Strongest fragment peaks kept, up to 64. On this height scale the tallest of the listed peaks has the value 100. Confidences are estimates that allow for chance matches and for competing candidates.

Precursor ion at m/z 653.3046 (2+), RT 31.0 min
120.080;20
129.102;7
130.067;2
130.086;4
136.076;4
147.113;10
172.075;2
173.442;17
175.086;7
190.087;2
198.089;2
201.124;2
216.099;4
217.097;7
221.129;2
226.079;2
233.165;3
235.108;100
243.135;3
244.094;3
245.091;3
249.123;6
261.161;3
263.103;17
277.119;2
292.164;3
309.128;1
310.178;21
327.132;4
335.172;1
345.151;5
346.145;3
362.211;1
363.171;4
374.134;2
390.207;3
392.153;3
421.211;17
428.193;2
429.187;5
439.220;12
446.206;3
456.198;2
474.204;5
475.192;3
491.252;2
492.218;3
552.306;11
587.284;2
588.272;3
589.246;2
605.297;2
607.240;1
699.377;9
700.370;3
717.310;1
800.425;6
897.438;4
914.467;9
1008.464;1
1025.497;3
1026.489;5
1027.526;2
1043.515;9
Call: DFENTFIEYK
Assignment confidence: 0.99
Formula: C61H84N12O20 | Monoisotopic mass: 1304.5925 Da | Mass error: +1.7 ppm | Share of listed intensity explained: 78% | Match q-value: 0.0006 | From protein: Threonine/alanine tRNA ligase second additional domain protein (HMPREF0397_2077, D5RFU2) | Residues whose order the peaks leave open: D1-F2
Marked peaks:
mz,ion
235.108,a(2)
310.178,y(2)
120.080,imm F
421.211,y(3)-18
263.103,b(2)
439.220,y(3)
552.306,y(4)
147.113,y(1)
699.377,y(5)
914.467,y(7)
1043.515,y(8)
129.102,y(1)-18
800.425,y(6)
249.123,TF internal
1026.489,y(8)-17
897.438,y(7)-17
130.086,y(1)-17
136.076,imm Y
363.171,NTF internal
216.099,NT internal
243.135,IE internal
245.091,b(2)-18
261.161,FI internal
390.207,FIE internal
292.164,y(2)-18
233.165,FI-28 internal
1025.497,y(8)-18
392.153,b(3)
244.094,EN internal
277.119,FE internal
221.129,TF-28 internal
587.284,y(9)-17^2+
491.252,TFIE internal
198.089,NT-18 internal
374.134,b(3)-18
362.211,TFI internal
607.240,b(5)

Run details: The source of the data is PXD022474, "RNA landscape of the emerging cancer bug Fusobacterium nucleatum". Species sampled: Fusobacterium nucleatum subsp. nucleatum ATCC 23726. Sample conditions: strain: ATCC 23726. The digest was prepared with trypsin. How were the spectra acquired? On Orbitrap Fusion, using HCD.